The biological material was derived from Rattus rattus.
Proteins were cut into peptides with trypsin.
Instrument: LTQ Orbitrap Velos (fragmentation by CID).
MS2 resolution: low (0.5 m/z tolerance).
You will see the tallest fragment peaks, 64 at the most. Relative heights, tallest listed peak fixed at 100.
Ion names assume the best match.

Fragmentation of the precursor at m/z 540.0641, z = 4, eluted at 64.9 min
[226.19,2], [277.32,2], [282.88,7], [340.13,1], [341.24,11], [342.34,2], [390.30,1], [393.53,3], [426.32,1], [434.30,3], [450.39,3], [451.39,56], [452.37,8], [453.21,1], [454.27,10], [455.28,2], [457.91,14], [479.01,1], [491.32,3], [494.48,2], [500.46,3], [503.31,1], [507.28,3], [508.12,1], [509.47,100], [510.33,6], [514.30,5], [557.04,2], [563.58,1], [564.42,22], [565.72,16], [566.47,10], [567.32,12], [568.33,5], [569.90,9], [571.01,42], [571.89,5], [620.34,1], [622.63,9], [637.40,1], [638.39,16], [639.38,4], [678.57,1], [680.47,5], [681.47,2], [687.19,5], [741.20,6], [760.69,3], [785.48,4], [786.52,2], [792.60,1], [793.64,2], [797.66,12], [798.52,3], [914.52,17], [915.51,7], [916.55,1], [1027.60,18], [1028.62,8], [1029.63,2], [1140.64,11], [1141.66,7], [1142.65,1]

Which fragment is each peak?
226.19 (y1²⁺), 282.88 (y2²⁺), 434.30 (b1), 451.39 (y1), 452.37 (y1+i), 457.91 (b5²⁺), 491.32 (b2), 500.46 (y6-H2O²⁺), 509.47 (y6²⁺), 514.30 (b6²⁺), 564.42 (y2), 565.72 (y7²⁺), 571.01 (b7²⁺), 622.63 (y8²⁺), 638.39 (b3), 639.38 (b3+i), 687.19 (y9²⁺), 741.20 (b10²⁺), 760.69 (y10²⁺), 785.48 (b4), 786.52 (b4+i), 797.66 (b11²⁺), 914.52 (b5), 915.51 (b5+i), 1027.60 (b6), 1028.62 (b6+i), 1140.64 (b7), 1141.66 (b7+i)

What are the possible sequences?
[+304.2054]-EGFFELIPQDLIK[+304.2054] (prob. 99%)